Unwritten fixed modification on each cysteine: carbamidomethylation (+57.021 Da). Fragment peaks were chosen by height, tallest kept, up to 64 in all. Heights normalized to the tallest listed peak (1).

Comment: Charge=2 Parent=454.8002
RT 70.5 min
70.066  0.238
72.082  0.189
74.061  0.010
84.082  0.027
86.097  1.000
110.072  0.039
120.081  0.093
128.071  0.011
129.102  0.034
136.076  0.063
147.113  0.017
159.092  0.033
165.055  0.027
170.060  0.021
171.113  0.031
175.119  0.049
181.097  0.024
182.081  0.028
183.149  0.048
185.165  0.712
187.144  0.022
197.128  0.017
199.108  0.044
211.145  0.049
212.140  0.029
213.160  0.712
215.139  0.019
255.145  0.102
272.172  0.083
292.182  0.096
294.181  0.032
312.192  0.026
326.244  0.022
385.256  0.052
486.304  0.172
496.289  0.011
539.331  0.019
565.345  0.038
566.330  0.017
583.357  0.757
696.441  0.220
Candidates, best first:
1. IVIPPTLR: 0.65
2. other: 0.35
Neutral mass: 907.586 Da
Annotation:
70.066  0.238 (imm. P)
72.082  0.189 (imm. V)
74.061  0.010 (imm. T)
84.082  0.027 (?)
86.097  1.000 (imm. L/I)
110.072  0.039 (?)
120.081  0.093 (?)
128.071  0.011 (?)
129.102  0.034 (?)
136.076  0.063 (?)
147.113  0.017 (?)
159.092  0.033 (?)
165.055  0.027 (?)
170.060  0.021 (?)
171.113  0.031 (int. PT-CO)
175.119  0.049 (y1)
181.097  0.024 (int. PT-H2O)
182.081  0.028 (?)
183.149  0.048 (int. IP-CO)
185.165  0.712 (a2)
187.144  0.022 (int. TL-CO)
197.128  0.017 (int. TL-H2O)
199.108  0.044 (int. PT)
211.145  0.049 (int. IP)
212.140  0.029 (?)
213.160  0.712 (b2)
215.139  0.019 (int. TL)
255.145  0.102 (?)
272.172  0.083 (?)
292.182  0.096 (y5++)
294.181  0.032 (int. PTL-H2O)
312.192  0.026 (int. PTL)
326.244  0.022 (b3)
385.256  0.052 (?)
486.304  0.172 (y4)
496.289  0.011 (?)
539.331  0.019 (?)
565.345  0.038 (y5-H2O)
566.330  0.017 (y5-NH3)
583.357  0.757 (y5)
696.441  0.220 (y6)

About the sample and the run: enzyme=trypsin. Spectra were acquired on Q Exactive.